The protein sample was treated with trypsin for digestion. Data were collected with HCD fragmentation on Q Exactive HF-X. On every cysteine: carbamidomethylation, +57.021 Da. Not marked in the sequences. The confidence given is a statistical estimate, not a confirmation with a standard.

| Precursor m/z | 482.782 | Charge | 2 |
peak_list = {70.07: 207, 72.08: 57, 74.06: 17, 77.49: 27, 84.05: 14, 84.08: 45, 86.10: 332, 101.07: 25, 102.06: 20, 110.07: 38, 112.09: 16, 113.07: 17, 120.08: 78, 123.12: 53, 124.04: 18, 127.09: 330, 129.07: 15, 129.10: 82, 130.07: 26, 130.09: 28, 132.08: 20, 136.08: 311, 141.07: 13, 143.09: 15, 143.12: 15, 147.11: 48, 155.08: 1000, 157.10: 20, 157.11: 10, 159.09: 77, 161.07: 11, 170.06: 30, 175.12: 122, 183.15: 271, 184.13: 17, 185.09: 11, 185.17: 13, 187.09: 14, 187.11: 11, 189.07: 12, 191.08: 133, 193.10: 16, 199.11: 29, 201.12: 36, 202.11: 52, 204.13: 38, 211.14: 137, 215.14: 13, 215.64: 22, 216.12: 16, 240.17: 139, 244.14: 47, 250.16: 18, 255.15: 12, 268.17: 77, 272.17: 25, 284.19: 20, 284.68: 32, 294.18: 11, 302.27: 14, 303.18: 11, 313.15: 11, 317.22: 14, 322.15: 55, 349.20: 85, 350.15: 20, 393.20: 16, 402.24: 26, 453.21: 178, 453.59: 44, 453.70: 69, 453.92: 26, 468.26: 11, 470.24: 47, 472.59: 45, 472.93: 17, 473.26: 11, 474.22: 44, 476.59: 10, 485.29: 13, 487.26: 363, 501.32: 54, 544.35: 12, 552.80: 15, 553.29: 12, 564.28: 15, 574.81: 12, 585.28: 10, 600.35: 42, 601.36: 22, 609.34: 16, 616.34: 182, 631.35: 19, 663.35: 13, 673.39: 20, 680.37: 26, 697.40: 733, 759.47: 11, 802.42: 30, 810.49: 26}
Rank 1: GPIPLPTNR
Probability: 0.98
Runners-up: none close
Modified residues: none | Theoretical neutral mass: 963.5502 Da | Explained intensity: 60% | Bonds covered: 5 of 8 | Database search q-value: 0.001 | Precursor neutral mass: 963.549 Da | Order not shown by the fragments: G1-P2, P6-N8
Interpreted peaks: 175.12 y1; 487.26 y4; 244.14 y4(2+); 600.35 y5; 697.40 y6; 349.20 y6(2+); 810.49 y7; 155.08 b2; 268.17 b3; 157.11 y1-18; 470.24 y4-17; 680.37 y6-17; 250.16 b3-18; 127.09 a2; 240.17 a3; 183.15 internal PI-28; 199.11 internal PT; 211.14 internal PI; 313.15 internal PTN; 70.07 imm(P); 74.06 imm(T); 86.10 imm(L/I); 112.09 imm(R-17)
Another precursor seems to contribute: YWDVVQR, charge 2, m/z 483.25; its peaks: 303.18 y2; 350.15 b2; 402.24 y3; 501.32 y4; 616.34 y5; 802.42 y6